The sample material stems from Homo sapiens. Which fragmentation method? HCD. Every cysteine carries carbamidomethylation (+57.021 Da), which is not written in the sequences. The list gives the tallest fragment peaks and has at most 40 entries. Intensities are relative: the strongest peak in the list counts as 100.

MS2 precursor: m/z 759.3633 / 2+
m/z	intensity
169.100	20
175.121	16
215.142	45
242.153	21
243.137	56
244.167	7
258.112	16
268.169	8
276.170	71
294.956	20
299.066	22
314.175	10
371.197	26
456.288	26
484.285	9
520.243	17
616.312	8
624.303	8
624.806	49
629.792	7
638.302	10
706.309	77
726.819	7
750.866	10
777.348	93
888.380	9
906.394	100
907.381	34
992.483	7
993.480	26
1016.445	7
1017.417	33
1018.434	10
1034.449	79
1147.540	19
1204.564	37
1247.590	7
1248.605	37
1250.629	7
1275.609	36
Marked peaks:
175.12,y1
276.17,y2
520.24,y4
706.31,y6
777.35,y7
906.39,y8
1034.45,y9
1147.54,y10
1204.56,y11
1275.61,y12
638.30,y12++
243.14,b2
314.18,b3
371.20,b4
484.29,b5
888.38,y8-H2O
1016.45,y9-H2O
1017.42,y9-NH3
629.79,y12-NH3++
215.14,a2
456.29,a5
242.15,int. LQ
258.11,int. QE
ID: LEAGLQEAGEEDTR (0.99)
PTMs: none
Chemical formula: C61H100N18O27
Theoretical neutral mass: 1516.7005 Da
Matched intensity: 74%
From protein: Kinetochore protein Spc24 (SPC24, Q8NBT2)
Location: 83-96
Species: Homo sapiens
Neutral mass: 1516.712 Da